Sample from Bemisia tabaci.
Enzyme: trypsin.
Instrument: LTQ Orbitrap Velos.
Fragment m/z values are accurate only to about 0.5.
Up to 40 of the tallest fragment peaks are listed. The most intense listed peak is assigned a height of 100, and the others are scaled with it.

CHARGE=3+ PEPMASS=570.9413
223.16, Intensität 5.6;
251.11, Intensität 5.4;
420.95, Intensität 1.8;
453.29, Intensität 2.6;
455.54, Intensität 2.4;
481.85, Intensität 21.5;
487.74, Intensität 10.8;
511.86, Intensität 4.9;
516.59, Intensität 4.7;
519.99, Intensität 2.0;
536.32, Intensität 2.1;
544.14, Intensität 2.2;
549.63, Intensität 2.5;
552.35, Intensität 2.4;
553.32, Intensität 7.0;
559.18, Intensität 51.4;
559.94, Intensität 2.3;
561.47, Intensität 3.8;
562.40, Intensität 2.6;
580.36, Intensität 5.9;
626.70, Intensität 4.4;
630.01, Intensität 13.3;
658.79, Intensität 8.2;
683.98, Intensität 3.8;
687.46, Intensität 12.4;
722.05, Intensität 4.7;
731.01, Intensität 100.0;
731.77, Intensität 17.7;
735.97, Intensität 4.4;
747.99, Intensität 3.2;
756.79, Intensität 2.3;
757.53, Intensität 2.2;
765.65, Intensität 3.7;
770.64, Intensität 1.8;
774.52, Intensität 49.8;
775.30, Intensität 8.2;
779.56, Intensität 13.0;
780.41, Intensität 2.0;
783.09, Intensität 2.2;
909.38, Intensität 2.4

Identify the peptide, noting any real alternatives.
YSSDVHLGGSGDKNFK
Probability: 0.99

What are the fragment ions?
y4: 536.32
y9: 909.38
y9^2: 455.54
y10^2: 511.86
y11^2: 580.36
y12^2: 630.01
y13^2: 687.46
y14^2: 731.01
y14^3: 487.74
y15^2: 774.52
b2: 251.11
b4: 453.29
b5: 552.35
b15^2: 783.09
y14-H2O^3: 481.85
a2: 223.16

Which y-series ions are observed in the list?
y4, y9, y10, y11, y12, y13, y14 and y15.

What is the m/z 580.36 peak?
Identity of m/z 580.36: y11^2 - the last 11 residues (HLGGSGDKNFK), charge 2+.

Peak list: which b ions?
b2, b4, b5 and b15.